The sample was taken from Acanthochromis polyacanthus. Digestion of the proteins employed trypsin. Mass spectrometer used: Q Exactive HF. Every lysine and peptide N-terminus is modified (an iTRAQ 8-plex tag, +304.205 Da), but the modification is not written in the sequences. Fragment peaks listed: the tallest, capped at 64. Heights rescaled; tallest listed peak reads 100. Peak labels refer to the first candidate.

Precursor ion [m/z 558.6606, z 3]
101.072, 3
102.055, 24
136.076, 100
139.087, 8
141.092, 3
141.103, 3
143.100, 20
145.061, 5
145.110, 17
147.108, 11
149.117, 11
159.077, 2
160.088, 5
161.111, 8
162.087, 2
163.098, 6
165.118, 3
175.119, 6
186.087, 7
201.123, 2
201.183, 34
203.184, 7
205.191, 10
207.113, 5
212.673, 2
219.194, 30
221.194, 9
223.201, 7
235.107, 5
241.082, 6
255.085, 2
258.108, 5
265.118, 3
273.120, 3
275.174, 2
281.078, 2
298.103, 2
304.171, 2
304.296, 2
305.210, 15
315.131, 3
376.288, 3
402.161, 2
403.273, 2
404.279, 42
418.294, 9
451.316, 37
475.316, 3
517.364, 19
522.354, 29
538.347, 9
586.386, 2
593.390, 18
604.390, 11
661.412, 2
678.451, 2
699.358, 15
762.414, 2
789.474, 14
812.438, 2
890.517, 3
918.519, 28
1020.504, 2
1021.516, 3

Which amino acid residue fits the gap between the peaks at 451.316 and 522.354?
Taking the difference yields 71.038, in agreement with alanine (A), residue mass 71.037.

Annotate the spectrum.
imm Q (101.072) | imm E (102.055) | imm Y (136.076) | internal-SG (145.061) | internal-GQ (186.087) | internal-LS (201.123) | internal-YA-CO (207.113) | internal-YA (235.107) | internal-QE (258.108) | internal-SGQ (273.120) | whole tag (305.210) | internal-GQE (315.131) | a1 (376.288) | internal-SGQE (402.161) | b1 (404.279) | y1 (451.316) | b2 (517.364) | y2 (522.354) | b3-H2O (586.386) | y3 (593.390) | b3 (604.390) | b4 (661.412) | b5 (789.474) | a6 (890.517) | b6 (918.519)

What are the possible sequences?
VLSGQEYAAK
Certainty: 99%

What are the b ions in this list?
b1, b2, b3, b4, b5 and b6.

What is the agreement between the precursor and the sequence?
The calculated m/z is 558.6609, so the error is -0.6 ppm.

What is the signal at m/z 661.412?
The peak at m/z 661.412 comes from b4, that is, the first 4 residues (VLSG), charge 1+.